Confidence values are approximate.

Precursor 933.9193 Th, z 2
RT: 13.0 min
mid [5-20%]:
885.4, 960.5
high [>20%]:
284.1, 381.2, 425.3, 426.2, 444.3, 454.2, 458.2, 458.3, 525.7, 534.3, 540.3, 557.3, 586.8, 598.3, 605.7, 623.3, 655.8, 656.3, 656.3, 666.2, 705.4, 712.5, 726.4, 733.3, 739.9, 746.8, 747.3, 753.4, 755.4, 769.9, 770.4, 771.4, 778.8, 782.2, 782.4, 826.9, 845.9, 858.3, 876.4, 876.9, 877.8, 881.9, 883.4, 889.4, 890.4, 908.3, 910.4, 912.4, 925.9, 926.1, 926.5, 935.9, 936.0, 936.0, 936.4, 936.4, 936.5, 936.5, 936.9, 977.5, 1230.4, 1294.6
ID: DVNPMPVHSHNDYWR - 0.90
Elemental formula: C82H115N25O24S
Precursor error: -1.4 ppm
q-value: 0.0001
Measured neutral mass: 1865.824 Da
Order not shown by the fragments: P4-M5, P6-H8, S9-R15
Fragment ions: 977.5 = y7 | 655.8 = y10(2+) | 769.9 = y12(2+) | 826.9 = y13(2+) | 876.4 = y14(2+) | 557.3 = b5 | 540.3 = b5-NH3 | 753.4 = y5 or b7 | 890.4 = y6 or b8 | 960.5 = b9-NH3 or y7-NH3

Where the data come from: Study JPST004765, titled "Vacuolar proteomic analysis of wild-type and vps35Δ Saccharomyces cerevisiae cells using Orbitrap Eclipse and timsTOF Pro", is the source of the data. Species of origin: Saccharomyces cerevisiae. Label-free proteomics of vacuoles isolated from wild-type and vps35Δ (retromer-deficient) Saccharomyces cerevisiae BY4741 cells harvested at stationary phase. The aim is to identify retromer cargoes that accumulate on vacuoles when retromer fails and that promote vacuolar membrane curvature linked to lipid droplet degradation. Digestion enzyme: trypsin. Fragment tolerance: 0.5 m/z.